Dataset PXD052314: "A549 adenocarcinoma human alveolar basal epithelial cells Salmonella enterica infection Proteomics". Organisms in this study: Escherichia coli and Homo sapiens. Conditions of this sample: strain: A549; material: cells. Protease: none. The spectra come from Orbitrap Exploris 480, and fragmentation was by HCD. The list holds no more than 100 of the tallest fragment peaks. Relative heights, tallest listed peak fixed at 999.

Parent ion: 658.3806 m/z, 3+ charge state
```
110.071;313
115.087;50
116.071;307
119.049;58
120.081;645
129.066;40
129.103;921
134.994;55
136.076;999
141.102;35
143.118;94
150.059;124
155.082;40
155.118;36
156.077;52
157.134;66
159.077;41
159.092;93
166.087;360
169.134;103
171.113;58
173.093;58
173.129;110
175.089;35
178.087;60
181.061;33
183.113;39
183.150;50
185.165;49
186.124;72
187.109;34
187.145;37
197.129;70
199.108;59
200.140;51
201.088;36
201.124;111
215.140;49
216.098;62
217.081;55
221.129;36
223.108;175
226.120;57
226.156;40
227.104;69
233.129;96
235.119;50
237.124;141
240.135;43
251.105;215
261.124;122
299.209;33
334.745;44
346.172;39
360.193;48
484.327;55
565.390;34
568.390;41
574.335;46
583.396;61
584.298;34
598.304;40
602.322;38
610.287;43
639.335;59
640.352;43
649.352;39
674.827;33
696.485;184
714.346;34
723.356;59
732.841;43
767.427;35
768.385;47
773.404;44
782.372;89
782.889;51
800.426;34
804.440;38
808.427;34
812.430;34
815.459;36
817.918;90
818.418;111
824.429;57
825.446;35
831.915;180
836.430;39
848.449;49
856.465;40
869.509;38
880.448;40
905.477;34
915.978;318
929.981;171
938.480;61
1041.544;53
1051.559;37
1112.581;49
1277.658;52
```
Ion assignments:
166.087,y1 +F
237.124,y2 +A
824.429,y8
938.480,y9 +N
1051.559,y10 +L
1277.658,y12 +PE
639.335,y12 2+
200.140,b2 +KA
299.209,b3 +V
484.327,b5 +GK
583.396,b6 +V
696.485,b7 +I
183.113,b2-NH3
141.102,b3-H2O 2+
565.390,b6-H2O
120.081,immonium F
Call: KAVGKVIPELNGKLTGMAF - toss-up, 50%; KAVGKVLPELNGKLTGMAF - toss-up, 50%
Neutral mass: 1972.120 Da